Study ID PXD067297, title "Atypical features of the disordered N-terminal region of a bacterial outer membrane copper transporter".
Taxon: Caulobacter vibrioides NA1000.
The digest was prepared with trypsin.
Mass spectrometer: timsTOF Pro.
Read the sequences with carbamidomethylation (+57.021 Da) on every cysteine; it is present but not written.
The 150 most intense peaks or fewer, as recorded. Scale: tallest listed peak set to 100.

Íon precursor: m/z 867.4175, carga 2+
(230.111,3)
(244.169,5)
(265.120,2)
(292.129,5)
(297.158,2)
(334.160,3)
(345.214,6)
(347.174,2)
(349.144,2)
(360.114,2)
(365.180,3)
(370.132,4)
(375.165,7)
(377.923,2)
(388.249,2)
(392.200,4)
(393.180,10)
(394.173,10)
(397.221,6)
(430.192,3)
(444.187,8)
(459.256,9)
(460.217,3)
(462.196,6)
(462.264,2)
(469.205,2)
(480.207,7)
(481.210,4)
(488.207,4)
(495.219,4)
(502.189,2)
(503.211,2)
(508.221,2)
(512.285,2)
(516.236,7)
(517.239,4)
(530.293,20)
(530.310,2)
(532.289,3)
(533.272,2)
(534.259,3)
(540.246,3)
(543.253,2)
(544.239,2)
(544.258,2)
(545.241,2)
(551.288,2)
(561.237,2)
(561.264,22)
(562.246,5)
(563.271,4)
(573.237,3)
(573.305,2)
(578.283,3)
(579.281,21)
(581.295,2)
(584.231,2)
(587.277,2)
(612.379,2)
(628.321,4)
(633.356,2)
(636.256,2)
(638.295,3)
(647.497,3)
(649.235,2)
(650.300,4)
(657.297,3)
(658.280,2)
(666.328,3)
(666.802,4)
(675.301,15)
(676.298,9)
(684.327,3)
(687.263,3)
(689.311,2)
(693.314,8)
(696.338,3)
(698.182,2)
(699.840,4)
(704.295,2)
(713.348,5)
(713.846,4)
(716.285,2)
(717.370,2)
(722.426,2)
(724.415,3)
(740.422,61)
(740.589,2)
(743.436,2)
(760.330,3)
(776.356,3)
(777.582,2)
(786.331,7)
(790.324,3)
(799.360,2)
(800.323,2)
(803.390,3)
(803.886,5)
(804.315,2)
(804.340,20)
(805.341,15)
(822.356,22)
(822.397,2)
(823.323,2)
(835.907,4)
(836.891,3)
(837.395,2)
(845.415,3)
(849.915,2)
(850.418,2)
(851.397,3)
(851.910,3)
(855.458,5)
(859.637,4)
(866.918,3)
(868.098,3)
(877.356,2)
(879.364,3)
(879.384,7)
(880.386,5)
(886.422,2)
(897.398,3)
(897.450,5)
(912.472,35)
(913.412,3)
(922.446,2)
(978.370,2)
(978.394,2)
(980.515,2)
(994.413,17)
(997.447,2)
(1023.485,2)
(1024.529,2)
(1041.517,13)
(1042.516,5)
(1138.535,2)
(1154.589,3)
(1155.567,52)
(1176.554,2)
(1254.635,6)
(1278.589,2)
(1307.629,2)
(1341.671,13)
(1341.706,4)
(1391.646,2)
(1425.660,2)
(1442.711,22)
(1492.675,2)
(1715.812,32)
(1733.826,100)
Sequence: GAYTSVNQ[+0.9840]GDPLANTPK
Certainty: high, 99%
Explained intensity: 64% | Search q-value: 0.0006 | Protein's organism: Caulobacter vibrioides | Order not fixed by the main ion series: G1-A2, P11-L12, P16-K17
Interpreted peaks: 244.169 y(2), 265.120 YT internal, 292.129 b(3), 345.214 y(3), 365.180 a(4), 375.165 b(4)-H2O, 393.180 b(4), 430.192 SVNQ[+0.9840] internal, 459.256 y(4), 462.196 b(5)-H2O, 480.207 b(5), 481.210 b(5) isotope, 512.285 y(5)-H2O, 530.293 y(5), 561.264 b(6)-H2O, 578.283 y(11)++, 579.281 b(6), 675.301 b(7)-H2O, 676.298 b(7)-H2O isotope, 693.314 b(7), 713.348 y(14)-NH3++, 713.846 y(14)-NH3++ isotope, 722.426 y(7)-H2O, 740.422 y(7), 803.390 y(15)++, 803.886 y(15)++ isotope, 804.340 b(8)-H2O, 805.341 b(8)-H2O isotope, 822.356 b(8), 855.458 y(8), 879.384 b(9), 880.386 b(9) isotope, 912.472 y(9), 994.413 b(10), 1041.517 y(10), 1042.516 y(10) isotope, 1138.535 y(11)-NH3, 1155.567 y(11), 1254.635 y(12), 1341.671 y(13), 1425.660 y(14)-NH3, 1442.711 y(14), 1733.826 prec